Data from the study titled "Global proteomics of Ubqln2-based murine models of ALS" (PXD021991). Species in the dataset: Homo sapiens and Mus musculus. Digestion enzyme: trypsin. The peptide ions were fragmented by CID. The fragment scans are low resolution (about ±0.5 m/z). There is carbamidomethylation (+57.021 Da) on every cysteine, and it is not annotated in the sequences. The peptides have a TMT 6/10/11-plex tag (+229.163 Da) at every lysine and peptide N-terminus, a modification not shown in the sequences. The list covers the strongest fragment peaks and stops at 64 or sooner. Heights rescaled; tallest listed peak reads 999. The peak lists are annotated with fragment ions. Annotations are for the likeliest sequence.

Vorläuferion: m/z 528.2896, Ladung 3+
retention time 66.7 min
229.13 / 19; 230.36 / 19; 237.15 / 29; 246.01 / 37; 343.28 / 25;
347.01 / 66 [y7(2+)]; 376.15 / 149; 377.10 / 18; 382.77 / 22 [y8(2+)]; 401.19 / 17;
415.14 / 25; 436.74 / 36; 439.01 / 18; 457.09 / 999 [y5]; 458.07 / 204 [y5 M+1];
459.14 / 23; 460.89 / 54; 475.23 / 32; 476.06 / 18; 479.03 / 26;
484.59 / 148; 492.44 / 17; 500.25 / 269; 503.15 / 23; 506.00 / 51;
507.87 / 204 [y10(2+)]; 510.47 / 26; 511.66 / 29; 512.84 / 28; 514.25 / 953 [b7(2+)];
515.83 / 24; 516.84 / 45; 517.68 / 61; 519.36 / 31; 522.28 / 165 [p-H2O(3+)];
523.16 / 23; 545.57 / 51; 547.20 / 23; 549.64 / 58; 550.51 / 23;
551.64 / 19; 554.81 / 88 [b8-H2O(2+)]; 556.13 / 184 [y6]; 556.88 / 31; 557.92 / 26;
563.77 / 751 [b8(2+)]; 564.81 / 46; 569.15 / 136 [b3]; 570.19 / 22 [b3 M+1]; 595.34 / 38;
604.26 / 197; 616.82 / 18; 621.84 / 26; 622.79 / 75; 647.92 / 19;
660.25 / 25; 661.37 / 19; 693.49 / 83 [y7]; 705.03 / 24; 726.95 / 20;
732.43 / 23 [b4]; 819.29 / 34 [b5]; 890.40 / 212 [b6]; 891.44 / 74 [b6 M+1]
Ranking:
  LPEYSAHVPAGGR: 0.99
Mods: only the fixed ones
Elemental formula: C68[13C]4H112N19[15N]O20
Calculated monoisotopic mass: 1581.8466 Da
Share of listed intensity explained: 67%
Cleavages seen: 6 of 12
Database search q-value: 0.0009
From protein: Capping protein inhibiting regulator of actin like (Cracdl, E9Q3M9)
Taxon: Mus musculus
Measured neutral mass: 1581.847 Da